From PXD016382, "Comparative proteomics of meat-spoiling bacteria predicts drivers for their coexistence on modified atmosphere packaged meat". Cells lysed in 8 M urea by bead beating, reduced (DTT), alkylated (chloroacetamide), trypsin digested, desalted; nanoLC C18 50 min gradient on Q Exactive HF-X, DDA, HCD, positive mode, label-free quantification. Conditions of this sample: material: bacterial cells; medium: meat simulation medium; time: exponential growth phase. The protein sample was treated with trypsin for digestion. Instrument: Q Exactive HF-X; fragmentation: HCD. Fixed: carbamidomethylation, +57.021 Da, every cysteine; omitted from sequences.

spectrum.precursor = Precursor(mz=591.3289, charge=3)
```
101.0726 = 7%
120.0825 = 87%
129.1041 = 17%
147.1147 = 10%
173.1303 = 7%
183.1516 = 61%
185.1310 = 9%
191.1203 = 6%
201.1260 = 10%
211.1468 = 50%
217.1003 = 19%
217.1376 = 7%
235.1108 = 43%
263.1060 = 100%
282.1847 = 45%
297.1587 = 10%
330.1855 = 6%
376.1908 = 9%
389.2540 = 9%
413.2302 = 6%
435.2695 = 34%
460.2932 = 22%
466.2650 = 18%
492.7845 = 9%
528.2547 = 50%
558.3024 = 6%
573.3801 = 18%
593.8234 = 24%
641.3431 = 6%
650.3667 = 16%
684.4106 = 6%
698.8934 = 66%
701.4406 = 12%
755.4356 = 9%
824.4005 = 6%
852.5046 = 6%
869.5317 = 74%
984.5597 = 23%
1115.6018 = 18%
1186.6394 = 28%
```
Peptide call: FDLPLAMDPAQIANKK [confident]
Modifications: none | Chemical formula: C80H130N20O23S | Monoisotopic mass: 1770.9338 Da | Explained intensity: 93% | Backbone bonds with an ion: 12 of 15 | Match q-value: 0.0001 | Observed mass: 1770.965 Da | Residues whose order the peaks leave open: F1-D2, P9-A10, N14-K15
Fragment annotation: 101.07 = immonium Q, 120.08 = immonium F, 129.10 = y_1-H2O, 147.11 = y_1, 183.15 = int LP-CO, 185.13 = int LA, 211.15 = int LP, 235.11 = a_2, 263.11 = b_2, 282.18 = int PLA, 297.16 = int PAQ, 376.19 = b_3, 389.25 = y_3, 413.23 = int PLAM, 435.27 = y_8(2+), 460.29 = y_4, 466.27 = y_13(3+), 492.78 = y_9(2+), 528.25 = int PLAMD, 558.30 = y_10(2+), 573.38 = y_5, 593.82 = y_11(2+), 650.37 = y_12(2+), 684.41 = y_6-NH3, 698.89 = y_13(2+), 701.44 = y_6, 755.44 = y_14(2+), 852.50 = y_8-NH3, 869.53 = y_8, 984.56 = y_9, 1115.60 = y_10, 1186.64 = y_11